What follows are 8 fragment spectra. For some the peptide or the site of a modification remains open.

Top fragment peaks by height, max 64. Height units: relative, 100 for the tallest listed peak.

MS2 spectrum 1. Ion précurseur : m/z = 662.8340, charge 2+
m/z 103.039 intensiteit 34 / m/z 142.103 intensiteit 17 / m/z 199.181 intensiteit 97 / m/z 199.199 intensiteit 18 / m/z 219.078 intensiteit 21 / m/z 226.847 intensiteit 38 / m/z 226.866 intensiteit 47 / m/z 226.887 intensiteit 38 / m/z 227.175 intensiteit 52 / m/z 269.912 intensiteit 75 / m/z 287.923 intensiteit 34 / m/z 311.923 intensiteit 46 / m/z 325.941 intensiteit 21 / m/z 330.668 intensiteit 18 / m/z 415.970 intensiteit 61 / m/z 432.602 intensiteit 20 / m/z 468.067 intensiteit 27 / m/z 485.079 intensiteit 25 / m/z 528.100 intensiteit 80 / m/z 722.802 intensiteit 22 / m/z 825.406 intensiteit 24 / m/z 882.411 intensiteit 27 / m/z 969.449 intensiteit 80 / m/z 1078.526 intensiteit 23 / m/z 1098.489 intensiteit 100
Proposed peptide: ILESGPFVSC[Methylthio]VK
Confidence: 0.90
PTMs: methylthio (MMTS) blocking on C10 | Theoretical neutral mass: 1323.6567 Da | Protein: Serotransferrin (TF, Q29443)
Fragment assignments: 1098.489 y10, 199.181 a2, 969.449 y9, 227.175 b2, 882.411 y8, 825.406 y7

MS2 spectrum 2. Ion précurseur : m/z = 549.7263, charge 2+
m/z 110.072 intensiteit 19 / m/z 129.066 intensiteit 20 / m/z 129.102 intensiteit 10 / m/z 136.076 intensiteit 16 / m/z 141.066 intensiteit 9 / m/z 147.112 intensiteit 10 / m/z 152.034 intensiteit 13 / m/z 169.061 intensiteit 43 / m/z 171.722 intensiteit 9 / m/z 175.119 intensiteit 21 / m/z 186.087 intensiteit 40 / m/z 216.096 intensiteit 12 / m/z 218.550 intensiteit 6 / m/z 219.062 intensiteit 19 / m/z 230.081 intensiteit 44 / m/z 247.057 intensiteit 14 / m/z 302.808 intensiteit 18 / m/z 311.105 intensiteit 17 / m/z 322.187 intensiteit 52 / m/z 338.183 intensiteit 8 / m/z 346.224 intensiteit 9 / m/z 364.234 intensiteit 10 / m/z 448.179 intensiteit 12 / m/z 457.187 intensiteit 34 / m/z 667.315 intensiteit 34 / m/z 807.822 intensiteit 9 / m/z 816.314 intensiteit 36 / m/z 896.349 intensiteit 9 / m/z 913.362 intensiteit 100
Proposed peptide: GQPC[Methylthio]SQNYR
Confidence: 0.99
PTMs: methylthio (MMTS) blocking on C4 | Theoretical neutral mass: 1097.4382 Da | Protein: Inorganic pyrophosphatase 2, mitochondrial (PPA2, Q9H2U2)
Fragment assignments: 913.362 y7, 169.061 b2-17, 186.087 b2, 816.314 y6, 457.187 y7(2+), 667.315 y5, 175.119 y1, 219.062 PC[Methylthio]-28 internal, 136.076 immonium Y, 247.057 PC[Methylthio] internal, 216.096 SQ internal, 448.179 y7-18(2+), 338.183 y2

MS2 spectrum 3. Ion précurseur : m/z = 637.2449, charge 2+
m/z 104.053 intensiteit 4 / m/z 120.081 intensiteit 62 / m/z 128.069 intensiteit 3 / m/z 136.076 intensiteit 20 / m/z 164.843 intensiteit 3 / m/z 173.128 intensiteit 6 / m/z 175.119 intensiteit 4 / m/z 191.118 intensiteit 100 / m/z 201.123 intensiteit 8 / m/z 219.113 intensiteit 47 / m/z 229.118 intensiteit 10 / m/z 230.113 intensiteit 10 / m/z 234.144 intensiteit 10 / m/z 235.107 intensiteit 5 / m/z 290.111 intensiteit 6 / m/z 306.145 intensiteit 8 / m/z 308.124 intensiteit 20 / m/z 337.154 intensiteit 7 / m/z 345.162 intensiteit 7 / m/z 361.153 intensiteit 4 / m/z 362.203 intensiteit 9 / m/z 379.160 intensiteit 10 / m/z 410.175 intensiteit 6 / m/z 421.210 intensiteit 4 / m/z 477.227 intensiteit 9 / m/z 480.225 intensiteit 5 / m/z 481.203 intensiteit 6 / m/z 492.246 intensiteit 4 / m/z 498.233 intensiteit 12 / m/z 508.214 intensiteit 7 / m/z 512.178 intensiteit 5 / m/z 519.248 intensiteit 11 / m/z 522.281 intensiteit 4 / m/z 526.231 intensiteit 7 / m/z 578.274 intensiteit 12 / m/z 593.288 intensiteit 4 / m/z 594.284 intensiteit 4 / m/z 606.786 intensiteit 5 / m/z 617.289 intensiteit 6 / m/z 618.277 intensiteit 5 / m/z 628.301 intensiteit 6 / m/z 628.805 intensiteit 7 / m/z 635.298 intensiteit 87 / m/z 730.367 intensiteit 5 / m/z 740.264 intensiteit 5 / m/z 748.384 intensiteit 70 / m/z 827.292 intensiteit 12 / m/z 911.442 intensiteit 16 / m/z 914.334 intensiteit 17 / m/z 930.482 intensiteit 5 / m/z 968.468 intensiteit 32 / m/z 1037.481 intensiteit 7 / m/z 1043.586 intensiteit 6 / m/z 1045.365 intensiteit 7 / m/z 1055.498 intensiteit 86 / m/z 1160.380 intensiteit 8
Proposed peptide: IDMSSNNGC[Methylthio]MR
Confidence: 0.90
PTMs: methylthio (MMTS) blocking on C9 | Theoretical neutral mass: 1272.4719 Da | Protein: Bifunctional glutamate/proline--tRNA ligase (EPRS1, P07814)
Fragment assignments: 914.334 y8, 827.292 y7, 229.118 b2, 201.123 a2, 1045.365 y9, 512.178 y4, 740.264 y6, 104.053 immonium M, 175.119 y1

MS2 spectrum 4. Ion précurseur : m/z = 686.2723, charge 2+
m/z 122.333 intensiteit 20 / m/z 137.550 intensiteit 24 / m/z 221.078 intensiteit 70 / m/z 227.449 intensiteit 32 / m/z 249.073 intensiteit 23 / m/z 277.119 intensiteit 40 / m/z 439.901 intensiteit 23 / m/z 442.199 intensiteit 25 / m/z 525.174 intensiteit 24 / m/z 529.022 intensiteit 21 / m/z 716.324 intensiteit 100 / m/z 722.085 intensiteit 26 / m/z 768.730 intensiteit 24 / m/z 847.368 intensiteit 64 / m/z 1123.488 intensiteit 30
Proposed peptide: C[Methylthio]VFEMPNENDK
Confidence: 0.90
PTMs: methylthio (MMTS) blocking on C1 | Theoretical neutral mass: 1370.5305 Da | Protein: Vesicle-associated membrane protein-associated protein A (VAPA, Q9P0L0)
Fragment assignments: 716.324 y6, 221.078 a2, 847.368 y7, 277.119 FE internal, 1123.488 y9, 525.174 b4, 249.073 b2

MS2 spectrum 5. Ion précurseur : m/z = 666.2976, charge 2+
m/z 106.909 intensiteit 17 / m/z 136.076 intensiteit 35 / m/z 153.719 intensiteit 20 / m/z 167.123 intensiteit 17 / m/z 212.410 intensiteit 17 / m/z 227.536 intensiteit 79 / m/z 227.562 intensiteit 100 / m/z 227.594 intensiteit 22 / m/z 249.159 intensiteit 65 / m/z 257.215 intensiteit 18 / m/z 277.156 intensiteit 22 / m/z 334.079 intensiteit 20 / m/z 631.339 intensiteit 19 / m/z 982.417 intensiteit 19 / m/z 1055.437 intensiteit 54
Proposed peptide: YLFNC[Methylthio]GEGVQR
Confidence: 0.60
Fragment assignments: 249.159 a2, 1055.437 y9, 136.076 immonium Y, 277.156 b2

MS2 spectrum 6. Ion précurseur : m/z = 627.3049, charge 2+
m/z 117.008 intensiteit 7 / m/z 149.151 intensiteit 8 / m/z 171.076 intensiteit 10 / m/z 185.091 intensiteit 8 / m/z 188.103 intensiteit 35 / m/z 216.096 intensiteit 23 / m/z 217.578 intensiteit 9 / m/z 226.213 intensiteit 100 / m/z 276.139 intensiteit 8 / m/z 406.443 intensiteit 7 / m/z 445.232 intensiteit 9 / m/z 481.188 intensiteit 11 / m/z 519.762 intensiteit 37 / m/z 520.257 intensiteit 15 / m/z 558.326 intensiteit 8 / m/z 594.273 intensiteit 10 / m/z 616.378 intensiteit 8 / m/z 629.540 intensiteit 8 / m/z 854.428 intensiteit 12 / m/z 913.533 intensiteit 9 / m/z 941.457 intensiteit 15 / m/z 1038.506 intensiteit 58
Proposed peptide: NTPSFLIAC[Methylthio]NK
Confidence: 0.99
PTMs: methylthio (MMTS) blocking on C9 | Theoretical neutral mass: 1252.5944 Da | Protein: Signal recognition particle receptor subunit beta (SRPRB, Q9Y5M8)
Fragment assignments: 1038.506 y9, 519.762 y9(2+), 188.103 a2, 216.096 b2, 941.457 y8, 854.428 y7, 481.188 y4, 594.273 y5, 558.326 PSFLI internal, 185.091 PS internal

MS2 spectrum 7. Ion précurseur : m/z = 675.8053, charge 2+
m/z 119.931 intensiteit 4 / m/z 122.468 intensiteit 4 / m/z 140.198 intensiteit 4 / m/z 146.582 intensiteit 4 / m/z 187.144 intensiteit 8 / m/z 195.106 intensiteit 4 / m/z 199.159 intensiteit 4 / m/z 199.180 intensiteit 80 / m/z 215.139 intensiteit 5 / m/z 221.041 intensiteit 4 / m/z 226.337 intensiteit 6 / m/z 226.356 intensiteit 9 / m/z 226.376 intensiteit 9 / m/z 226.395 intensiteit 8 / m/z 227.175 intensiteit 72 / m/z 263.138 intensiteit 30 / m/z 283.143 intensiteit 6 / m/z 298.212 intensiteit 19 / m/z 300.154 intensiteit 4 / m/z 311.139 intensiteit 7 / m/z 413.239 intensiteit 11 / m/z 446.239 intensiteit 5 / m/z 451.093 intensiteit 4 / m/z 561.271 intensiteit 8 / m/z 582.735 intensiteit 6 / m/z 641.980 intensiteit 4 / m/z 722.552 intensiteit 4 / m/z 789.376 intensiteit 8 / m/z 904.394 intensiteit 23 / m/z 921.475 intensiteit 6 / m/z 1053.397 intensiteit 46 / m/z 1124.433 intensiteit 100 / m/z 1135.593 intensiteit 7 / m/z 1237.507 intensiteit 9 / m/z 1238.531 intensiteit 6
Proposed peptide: ILAC[Methylthio]DDLDEAAR
Confidence: 0.99
PTMs: methylthio (MMTS) blocking on C4 | Theoretical neutral mass: 1349.5955 Da | Protein: Succinate--CoA ligase [ADP-forming] subunit beta, mitochondrial (SUCLA2, Q9P2R7)
Fragment assignments: 1124.433 y10, 199.180 a2, 227.175 b2, 1053.397 y9, 904.394 y8, 298.212 b3, 1237.507 y11, 789.376 y7, 561.271 y5, 446.239 y4, 451.093 AC[Methylthio]DD internal, 221.041 AC[Methylthio] internal

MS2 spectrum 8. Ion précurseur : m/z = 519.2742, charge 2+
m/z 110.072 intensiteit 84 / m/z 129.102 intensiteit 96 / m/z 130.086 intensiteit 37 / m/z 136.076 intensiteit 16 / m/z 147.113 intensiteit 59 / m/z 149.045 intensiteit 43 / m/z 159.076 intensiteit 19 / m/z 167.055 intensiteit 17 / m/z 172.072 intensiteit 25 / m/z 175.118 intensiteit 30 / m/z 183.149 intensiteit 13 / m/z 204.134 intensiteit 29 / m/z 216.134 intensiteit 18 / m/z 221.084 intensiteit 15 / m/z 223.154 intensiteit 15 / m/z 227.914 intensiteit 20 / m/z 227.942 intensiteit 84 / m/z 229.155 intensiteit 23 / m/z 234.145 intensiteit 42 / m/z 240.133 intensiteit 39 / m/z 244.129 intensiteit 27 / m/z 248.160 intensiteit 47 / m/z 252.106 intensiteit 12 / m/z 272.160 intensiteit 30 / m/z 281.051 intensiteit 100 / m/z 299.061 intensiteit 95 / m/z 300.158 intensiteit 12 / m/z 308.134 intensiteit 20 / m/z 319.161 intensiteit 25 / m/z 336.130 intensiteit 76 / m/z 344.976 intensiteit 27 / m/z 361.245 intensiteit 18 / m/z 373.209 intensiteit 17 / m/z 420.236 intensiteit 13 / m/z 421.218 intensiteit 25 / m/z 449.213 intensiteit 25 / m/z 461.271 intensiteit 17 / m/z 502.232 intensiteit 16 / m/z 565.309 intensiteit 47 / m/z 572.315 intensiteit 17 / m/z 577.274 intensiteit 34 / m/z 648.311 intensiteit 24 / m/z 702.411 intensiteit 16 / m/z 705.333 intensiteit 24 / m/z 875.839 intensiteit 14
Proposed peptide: [Gln->pyro-Glu]-QSHLQAGVSK
Confidence: 0.99
PTMs: cyclisation to pyroglutamate on the N-terminus | Theoretical neutral mass: 1036.5302 Da | Protein: Cytoplasmic dynein 2 heavy chain 1 (DYNC2H1, Q8NCM8)
Fragment assignments: 129.102 y1-18, 110.072 immonium H, 336.130 b3, 147.113 y1, 234.145 y2, 130.086 y1-17, 577.274 b5, 244.129 GVS internal, 421.218 a4, 449.213 b4, 705.333 b7, 648.311 b6, 308.134 a3, 216.134 y2-18, 373.209 y4-17, 461.271 y5, 702.411 y7, 420.236 y8(2+)

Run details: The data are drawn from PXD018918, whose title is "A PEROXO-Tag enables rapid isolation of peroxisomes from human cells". Sample source (organism): Homo sapiens. Proteolysis was carried out with trypsin. MS instrument: Q Exactive HF-X.